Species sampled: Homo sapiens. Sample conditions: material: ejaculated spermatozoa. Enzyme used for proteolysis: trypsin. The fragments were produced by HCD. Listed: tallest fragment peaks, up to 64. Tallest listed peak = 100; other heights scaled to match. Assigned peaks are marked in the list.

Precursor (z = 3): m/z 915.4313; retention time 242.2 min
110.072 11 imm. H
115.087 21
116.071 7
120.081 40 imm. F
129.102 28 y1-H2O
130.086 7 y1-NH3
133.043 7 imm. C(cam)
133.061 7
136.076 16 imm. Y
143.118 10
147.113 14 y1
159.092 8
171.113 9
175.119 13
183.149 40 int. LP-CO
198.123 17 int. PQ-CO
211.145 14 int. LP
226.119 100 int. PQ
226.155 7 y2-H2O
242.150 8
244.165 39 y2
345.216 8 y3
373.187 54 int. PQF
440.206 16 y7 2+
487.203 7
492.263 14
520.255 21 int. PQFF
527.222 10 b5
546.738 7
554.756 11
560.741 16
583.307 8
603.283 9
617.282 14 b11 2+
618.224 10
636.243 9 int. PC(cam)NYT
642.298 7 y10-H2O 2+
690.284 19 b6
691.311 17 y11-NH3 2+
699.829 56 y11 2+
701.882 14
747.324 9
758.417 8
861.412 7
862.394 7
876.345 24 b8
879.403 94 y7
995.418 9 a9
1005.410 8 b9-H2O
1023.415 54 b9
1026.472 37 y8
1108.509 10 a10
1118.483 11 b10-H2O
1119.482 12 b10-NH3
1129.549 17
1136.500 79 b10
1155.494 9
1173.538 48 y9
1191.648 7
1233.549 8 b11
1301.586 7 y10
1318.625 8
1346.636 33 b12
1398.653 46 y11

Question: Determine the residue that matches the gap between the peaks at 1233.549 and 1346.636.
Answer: The separation is 113.087, consistent with leucine or isoleucine (L/I) at residue mass 113.084.

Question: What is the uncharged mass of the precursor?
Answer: From (m/z − 1.00728) × 3 we get 2743.272 Da.

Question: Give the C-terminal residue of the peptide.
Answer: That is lysine (K).

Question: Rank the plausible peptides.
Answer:
1. TNSSHYGEFLPIPQFFPC(cam)NYTPK 99%

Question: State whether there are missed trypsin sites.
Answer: No missed sites.